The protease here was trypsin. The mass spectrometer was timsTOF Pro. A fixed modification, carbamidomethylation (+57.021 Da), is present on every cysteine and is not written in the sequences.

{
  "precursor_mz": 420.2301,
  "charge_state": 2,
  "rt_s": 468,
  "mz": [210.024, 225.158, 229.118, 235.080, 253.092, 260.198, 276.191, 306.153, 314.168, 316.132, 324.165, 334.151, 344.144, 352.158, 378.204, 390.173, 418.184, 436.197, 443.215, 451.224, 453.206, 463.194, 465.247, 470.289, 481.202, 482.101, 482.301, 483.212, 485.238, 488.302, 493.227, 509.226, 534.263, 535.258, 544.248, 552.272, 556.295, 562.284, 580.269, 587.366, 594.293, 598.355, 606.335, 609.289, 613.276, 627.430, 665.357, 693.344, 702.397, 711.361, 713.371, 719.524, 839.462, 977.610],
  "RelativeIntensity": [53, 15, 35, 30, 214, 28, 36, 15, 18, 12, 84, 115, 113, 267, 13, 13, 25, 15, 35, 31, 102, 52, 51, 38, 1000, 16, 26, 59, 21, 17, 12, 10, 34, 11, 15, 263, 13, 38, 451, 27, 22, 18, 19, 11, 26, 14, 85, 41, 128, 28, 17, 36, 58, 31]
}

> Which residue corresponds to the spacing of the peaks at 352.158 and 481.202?
The two peaks differ by 129.044; this matches glutamate (E), residue mass 129.043.

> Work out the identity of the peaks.
481.202 b4
580.269 b5
352.158 b3
552.272 a5
253.092 b2
702.397 y6
334.151 b3-H2O
344.144 internal DVE
453.206 a4
665.357 a6
324.165 a3
463.194 b4-H2O
693.344 b6
470.289 y4-H2O
229.118 internal VE
235.080 b2-H2O
260.198 y2
587.366 y5
488.302 y4

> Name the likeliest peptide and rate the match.
HDVEVLK
Certainty: confident, 99%

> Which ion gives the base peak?
Assignment for m/z 481.202: b4, i.e. the first 4 residues (HDVE), charge 1+.

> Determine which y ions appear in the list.
y2, y4, y5 and y6.